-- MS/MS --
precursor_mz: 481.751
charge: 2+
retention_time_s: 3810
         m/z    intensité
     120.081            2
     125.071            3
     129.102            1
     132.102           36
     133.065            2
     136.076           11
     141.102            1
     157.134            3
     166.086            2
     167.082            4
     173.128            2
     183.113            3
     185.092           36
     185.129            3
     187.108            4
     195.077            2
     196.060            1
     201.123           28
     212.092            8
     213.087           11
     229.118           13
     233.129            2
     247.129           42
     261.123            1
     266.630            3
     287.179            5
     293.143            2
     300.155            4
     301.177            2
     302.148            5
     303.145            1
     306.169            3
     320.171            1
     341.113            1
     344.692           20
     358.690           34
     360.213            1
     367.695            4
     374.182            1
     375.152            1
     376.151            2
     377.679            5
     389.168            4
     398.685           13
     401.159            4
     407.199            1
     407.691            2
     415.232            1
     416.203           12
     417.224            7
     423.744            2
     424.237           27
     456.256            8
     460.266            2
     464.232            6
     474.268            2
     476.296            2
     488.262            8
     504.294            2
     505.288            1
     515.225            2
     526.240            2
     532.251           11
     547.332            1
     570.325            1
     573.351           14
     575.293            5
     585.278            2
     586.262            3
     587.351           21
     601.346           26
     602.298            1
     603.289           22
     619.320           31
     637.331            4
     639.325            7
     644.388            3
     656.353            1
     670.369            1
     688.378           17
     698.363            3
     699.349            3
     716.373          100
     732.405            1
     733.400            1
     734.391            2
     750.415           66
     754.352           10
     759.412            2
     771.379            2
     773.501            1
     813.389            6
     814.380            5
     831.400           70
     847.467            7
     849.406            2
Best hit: DPYRALDI
Confidence in the match: high, 99%
Calculated monoisotopic mass: 961.4869 Da
Matched intensity: 74%
Cleavages seen: 7 of 7
From protein: AP-3 complex subunit delta-1 (AP3D1, O14617)
Organism: Homo sapiens
Neutral mass: 961.487 Da
Residues whose order the peaks leave open: none
Peak labels: 132.102 = y1 | 136.076 = Imm-Y | 157.134 = int AL-CO | 185.092 = a2 | 185.129 = int AL | 195.077 = b2-H2O | 213.087 = b2 | 229.118 = y2-H2O | 233.129 = int PY-CO | 247.129 = y2 | 261.123 = int PY | 266.630 = b4²⁺ | 293.143 = b5-H2O²⁺ | 300.155 = int ALD | 302.148 = b5²⁺ | 320.171 = int YR | 358.690 = b6²⁺ | 360.213 = y3 | 376.151 = b3 | 407.199 = b7-H2O²⁺ | 407.691 = b7-NH3²⁺ | 415.232 = y7-H2O²⁺ | 416.203 = b7²⁺ | 417.224 = int PYR | 424.237 = y7²⁺ | 456.256 = int RALD | 488.262 = int PYRA | 504.294 = int YRAL | 515.225 = b4-NH3 | 532.251 = b4 | 570.325 = y5-NH3 | 575.293 = a5 | 585.278 = b5-H2O | 586.262 = b5-NH3 | 587.351 = y5 | 601.346 = int PYRAL | 603.289 = b5 | 688.378 = a6 | 698.363 = b6-H2O | 699.349 = b6-NH3 | 716.373 = b6 | 732.405 = y6-H2O | 750.415 = y6 | 813.389 = b7-H2O | 814.380 = b7-NH3 | 831.400 = b7 | 847.467 = y7

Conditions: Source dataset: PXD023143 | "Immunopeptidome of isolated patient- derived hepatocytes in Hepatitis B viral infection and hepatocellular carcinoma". The sample comes from Homo sapiens. Experimental condition: extract: HLA-I bound peptides (immunoprecipitation). Note that the peptides were measured with no protease digestion. Instrument = Orbitrap Fusion Lumos; fragmentation = HCD.